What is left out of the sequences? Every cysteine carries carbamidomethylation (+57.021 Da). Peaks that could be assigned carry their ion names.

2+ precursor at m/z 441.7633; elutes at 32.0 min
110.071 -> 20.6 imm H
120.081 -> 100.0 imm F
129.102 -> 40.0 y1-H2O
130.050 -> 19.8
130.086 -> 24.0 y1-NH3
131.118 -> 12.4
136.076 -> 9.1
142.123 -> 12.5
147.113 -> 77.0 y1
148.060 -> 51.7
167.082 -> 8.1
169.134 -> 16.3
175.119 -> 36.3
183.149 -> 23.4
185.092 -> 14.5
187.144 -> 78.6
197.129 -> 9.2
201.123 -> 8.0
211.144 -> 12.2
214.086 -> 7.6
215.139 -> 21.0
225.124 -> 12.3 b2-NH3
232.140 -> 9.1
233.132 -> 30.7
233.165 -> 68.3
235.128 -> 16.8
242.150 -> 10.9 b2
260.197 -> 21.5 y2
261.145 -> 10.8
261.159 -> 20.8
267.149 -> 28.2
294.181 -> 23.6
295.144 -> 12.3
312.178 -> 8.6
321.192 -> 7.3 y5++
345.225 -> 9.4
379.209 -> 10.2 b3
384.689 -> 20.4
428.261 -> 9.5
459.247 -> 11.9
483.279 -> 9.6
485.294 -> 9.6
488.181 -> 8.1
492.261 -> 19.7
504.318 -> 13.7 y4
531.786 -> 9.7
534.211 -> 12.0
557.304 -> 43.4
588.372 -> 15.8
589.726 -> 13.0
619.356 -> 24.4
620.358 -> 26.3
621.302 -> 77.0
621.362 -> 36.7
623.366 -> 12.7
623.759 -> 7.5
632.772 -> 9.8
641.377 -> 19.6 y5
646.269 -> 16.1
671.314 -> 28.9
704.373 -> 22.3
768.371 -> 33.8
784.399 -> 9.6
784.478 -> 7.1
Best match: LQHPFLK (85%)
Elemental formula: C43H67N11O9 | Precursor error: -0.3 ppm | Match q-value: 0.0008 | Cleavage: one end was not made by the enzyme | Stretches of unproven order: L1-Q2, P4-F5

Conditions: The analysed material came from Homo sapiens. Sample conditions: material: PBMC-derived macrophages; treatment: IFN-gamma; dose: 10 ng/mL; time: 48 h; medium: RPMI-1640 with 5% human serum and M-CSF. Protease: trypsin. Fragment spectra were generated by HCD and measured on Orbitrap Exploris 480.